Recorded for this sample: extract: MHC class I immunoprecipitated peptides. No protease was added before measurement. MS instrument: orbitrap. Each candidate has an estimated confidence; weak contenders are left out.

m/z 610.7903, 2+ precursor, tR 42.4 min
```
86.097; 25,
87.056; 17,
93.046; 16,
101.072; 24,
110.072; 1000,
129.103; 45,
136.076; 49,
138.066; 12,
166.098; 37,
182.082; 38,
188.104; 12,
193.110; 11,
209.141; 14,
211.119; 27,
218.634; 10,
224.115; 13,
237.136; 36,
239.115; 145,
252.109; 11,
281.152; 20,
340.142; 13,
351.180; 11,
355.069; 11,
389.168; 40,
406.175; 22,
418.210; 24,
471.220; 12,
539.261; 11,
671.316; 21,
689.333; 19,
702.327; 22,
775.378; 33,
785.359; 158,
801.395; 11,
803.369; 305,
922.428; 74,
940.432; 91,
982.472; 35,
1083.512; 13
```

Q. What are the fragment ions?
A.
182.082 y1
281.152 y2
418.210 y3
982.472 y8
1083.512 y9
239.115 b2
689.333 b6
803.369 b7
940.432 b8
801.395 y7-H2O
671.316 b6-H2O
785.359 b7-H2O
922.428 b8-H2O
211.119 a2
775.378 a7
209.141 int. HV-CO
224.115 int. NH-CO
237.136 int. HV
252.109 int. NH
351.180 int. NHV
86.097 Imm-L/I
87.056 Imm-N
110.072 Imm-H
136.076 Imm-Y

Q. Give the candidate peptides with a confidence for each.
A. HTYSSLNHVY
Estimated confidence: secure
Other candidates: none in contention

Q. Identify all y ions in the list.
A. y1, y2, y3, y8 and y9.

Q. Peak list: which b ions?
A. b2, b6, b7 and b8.

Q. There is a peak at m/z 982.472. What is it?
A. At m/z 982.472 the ion is y8, which denotes the last 8 residues (YSSLNHVY), charge 1+.